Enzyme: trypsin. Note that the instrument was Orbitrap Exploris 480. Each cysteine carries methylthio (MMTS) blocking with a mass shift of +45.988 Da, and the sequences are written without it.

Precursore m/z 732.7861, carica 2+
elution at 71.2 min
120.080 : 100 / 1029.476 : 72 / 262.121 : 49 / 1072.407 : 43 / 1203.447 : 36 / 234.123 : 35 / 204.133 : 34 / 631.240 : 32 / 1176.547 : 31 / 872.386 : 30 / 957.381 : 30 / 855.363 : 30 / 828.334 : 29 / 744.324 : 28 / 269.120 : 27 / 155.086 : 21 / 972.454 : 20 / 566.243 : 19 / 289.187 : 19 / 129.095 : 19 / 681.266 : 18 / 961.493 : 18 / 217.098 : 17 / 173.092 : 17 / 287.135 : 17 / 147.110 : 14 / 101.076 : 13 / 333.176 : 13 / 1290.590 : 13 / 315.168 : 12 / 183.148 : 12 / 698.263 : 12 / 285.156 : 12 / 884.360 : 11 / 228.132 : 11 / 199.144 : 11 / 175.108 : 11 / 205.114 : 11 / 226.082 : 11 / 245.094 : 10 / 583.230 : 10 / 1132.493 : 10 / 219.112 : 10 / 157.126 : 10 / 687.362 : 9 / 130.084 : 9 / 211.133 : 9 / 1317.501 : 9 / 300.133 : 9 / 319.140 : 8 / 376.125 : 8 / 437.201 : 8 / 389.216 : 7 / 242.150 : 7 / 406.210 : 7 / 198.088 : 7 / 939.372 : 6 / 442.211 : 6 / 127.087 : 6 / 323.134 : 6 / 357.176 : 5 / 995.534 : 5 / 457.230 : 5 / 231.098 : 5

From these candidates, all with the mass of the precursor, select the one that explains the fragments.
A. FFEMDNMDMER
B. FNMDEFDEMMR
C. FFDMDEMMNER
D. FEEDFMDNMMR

Answer: B

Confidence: 99%
Identified fragments:
* 120.080 = imm F
* 234.123 = a2
* 245.094 = b2-17
* 262.121 = b2
* 437.201 = y3
* 566.243 = y4
* 681.266 = y5
* 828.334 = y6
* 939.372 = y7-18
* 957.381 = y7
* 1072.407 = y8
* 1203.447 = y9
* 1317.501 = y10